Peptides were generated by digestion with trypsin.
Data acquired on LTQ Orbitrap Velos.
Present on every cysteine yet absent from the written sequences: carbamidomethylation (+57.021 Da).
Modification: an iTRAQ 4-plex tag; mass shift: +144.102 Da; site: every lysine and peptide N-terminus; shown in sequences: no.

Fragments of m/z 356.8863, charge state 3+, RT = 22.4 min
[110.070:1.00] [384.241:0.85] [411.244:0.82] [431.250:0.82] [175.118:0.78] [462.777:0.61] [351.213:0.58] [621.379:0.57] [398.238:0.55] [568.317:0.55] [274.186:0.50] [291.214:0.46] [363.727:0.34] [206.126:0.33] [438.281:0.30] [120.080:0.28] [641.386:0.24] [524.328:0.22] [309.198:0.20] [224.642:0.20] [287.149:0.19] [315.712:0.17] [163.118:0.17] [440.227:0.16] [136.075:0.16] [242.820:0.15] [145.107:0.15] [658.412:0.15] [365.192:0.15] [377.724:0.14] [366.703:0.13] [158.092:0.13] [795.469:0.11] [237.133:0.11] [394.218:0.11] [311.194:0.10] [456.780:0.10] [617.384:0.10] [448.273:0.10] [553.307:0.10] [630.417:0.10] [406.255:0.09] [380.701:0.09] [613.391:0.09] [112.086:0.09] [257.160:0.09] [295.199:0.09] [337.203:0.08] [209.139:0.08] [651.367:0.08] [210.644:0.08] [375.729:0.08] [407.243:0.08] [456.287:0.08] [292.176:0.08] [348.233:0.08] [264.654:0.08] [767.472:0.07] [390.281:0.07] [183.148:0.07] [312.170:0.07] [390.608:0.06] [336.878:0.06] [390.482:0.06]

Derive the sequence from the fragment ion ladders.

Precursor neutral mass is 1067.637 Da (m/z 356.8863, charge state 3+).

We read the y series from the C-terminus, starting from water plus a proton (19.018):
y1 175.118: +156.100 = R
y2 274.186: +99.068 = V
y3 411.244: +137.058 = H
y4 524.328: +113.084 = L/I
y5 621.379: +97.051 = P
Mass difference, last y ion to MH+: 447.27 = a gap (could be F + R, after taking off the terminal +144.10, in either order)

b ladder from the N-terminus, baseline proton = 1.007:
b1 292.176: +291.169 = F with the terminal +144.10
b2 448.273: +156.097 = R
b4 658.412: +210.139 = a gap (could be L/I + P, in either order)
b5 795.469: +137.057 = H
Remainder from the last b ion to MH+ minus water: 255.16 = a gap (could be R + V, in either order)

Matched to FRPLHVR, 1067.647 Da calc. The masses do not tell L from I, so that choice is not read from the ladders.

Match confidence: probable
Annotation: 110.070 = H immonium, 112.086 = R-NH3 immonium, 120.080 = F immonium, 158.092 = y1-NH3, 175.118 = y1, 206.126 = y3++, 209.139 = int HV-CO, 224.642 = b2++, 237.133 = int HV, 257.160 = y2-NH3, 264.654 = b3-NH3++, 274.186 = y2, 292.176 = b1, 311.194 = y5++, 351.213 = prec-NH3+++, 394.218 = y3-NH3, 398.238 = b5++, 411.244 = y3, 431.250 = b2-NH3, 448.273 = b2, 524.328 = y4, 621.379 = y5, 630.417 = a4, 641.386 = b4-NH3, 658.412 = b4, 767.472 = a5, 795.469 = b5